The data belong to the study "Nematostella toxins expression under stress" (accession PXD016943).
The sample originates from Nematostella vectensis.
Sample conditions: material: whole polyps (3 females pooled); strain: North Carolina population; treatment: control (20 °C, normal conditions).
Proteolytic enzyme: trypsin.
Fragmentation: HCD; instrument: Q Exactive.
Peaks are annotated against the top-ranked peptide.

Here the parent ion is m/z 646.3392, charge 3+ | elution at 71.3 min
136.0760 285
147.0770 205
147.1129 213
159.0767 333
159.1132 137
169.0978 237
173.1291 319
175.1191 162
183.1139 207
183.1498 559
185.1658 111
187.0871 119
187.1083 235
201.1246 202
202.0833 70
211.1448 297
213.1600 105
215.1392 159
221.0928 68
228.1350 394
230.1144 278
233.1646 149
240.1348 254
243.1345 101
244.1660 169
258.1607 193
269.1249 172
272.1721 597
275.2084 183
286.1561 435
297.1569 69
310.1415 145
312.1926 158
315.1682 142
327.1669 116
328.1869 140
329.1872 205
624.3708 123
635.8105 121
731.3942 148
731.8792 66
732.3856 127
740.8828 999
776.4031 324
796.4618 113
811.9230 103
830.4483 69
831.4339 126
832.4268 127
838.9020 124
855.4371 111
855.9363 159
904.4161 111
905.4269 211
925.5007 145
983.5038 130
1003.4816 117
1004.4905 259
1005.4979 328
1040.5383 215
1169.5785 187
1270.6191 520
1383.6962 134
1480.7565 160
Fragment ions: Imm-Y = 136.0760 | y1 = 147.1129 | b3 = 228.1350 | internal SAA = 230.1144 | internal AAP = 240.1348 | y2 = 275.2084 | b4-H2O = 297.1569 | internal PIT = 312.1926 | b4 = 315.1682 | internal SAAP = 327.1669 | y5 = 624.3708 | y11^2+ = 635.8105 | y13-H2O^2+ = 731.8792 | y13^2+ = 740.8828 | y14^2+ = 776.4031 | y7 = 796.4618 | y15^2+ = 811.9230 | y16^2+ = 855.4371 | y16^2+ 13C = 855.9363 | y8 = 925.5007 | y9 = 1040.5383 | y10 = 1169.5785 | y11 = 1270.6191 | y12 = 1383.6962 | y13 = 1480.7565
Leading candidate: GAVSAAPITEDEATSYVKK (confidence 99%)
Modified residues: none; Chemical formula: C84H137N21O31; Explained intensity: 42%; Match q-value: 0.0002; Protein match: Cyclic nucleotide-binding domain-containing protein (NEMVEDRAFT_v1g83866, A7RJW7); Location: 91-109; Protein's organism: Nematostella vectensis; Precursor neutral mass: 1935.996 Da; Order taken from the database: G1-V3, A13-T14, S15-V17